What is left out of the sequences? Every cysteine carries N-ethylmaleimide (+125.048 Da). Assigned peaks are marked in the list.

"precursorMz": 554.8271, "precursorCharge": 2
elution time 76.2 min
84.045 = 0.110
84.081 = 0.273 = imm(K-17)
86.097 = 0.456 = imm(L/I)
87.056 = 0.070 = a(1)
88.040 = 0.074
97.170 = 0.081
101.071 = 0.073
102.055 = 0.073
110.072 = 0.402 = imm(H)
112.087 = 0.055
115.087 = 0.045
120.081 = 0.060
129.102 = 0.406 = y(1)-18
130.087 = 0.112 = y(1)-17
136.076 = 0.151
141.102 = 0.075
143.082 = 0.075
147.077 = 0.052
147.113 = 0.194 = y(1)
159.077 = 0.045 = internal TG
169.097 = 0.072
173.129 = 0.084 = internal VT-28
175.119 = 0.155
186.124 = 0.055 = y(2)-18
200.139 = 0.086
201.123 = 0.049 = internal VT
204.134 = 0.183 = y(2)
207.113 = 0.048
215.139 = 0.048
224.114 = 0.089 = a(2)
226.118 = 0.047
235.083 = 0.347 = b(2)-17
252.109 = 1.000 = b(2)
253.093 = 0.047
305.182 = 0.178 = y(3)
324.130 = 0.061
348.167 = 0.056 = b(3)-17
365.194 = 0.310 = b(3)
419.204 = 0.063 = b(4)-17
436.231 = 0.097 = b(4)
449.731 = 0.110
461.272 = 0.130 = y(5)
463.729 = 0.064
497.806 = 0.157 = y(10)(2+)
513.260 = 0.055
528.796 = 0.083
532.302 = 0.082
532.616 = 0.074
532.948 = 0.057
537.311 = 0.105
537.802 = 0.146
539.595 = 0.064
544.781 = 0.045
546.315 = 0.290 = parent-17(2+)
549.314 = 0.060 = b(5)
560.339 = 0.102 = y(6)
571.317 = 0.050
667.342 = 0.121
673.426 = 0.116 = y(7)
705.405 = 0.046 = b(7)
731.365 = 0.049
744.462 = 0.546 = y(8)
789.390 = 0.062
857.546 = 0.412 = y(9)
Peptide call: NHIAIVGVTGK
Confidence: confident
Also possible: none
PTMs: none | Theoretical neutral mass: 1107.6400 Da | Precursor error: -0.4 ppm | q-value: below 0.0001 | Protein's organism: Drosophila melanogaster | Observed mass: 1107.640 Da | Residues whose order the peaks leave open: none

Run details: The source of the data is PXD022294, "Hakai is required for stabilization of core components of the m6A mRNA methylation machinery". Sampled organism(s): Drosophila melanogaster. Experimental condition: strain: S2R+; material: cells; genotype: control knockdown (lacZ dsRNA). Digestion: trypsin. The mass spectrometer used was Q Exactive Plus, with HCD as the fragmentation method.